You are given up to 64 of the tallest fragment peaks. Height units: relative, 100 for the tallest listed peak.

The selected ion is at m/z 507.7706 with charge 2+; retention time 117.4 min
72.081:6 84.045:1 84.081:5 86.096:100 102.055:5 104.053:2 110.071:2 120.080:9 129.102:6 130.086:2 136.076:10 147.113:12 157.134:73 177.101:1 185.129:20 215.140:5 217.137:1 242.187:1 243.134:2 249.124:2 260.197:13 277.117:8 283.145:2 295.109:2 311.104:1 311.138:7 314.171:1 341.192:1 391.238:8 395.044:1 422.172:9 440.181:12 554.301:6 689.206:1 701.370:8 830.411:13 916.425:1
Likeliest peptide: ALEFYMLK [near certain]
Calculated monoisotopic mass: 1013.5256 Da
Intensity explained: 95%
Backbone bonds with an ion: 6 of 7
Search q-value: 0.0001
Order not fixed by the main ion series: A1-L2
Annotation:
- 84.045: imm. E-H2O
- 84.081: imm. K-NH3
- 86.096: imm. L/I
- 102.055: imm. E
- 104.053: imm. M
- 120.080: imm. F
- 129.102: y1-H2O
- 130.086: y1-NH3
- 136.076: imm. Y
- 147.113: y1
- 157.134: a2
- 185.129: b2
- 215.140: internal LE-CO
- 242.187: y2-H2O
- 243.134: internal LE
- 249.124: internal EF-CO
- 260.197: y2
- 277.117: internal EF
- 283.145: internal FY-CO
- 295.109: internal YM
- 311.138: internal FY
- 314.171: b3
- 391.238: y3
- 422.172: internal EFY-H2O
- 440.181: internal EFY
- 554.301: y4
- 701.370: y5
- 830.411: y6

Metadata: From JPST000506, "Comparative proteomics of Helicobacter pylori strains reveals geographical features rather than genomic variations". Sample details: organism: Helicobacter pylori. The proteins had been digested by trypsin.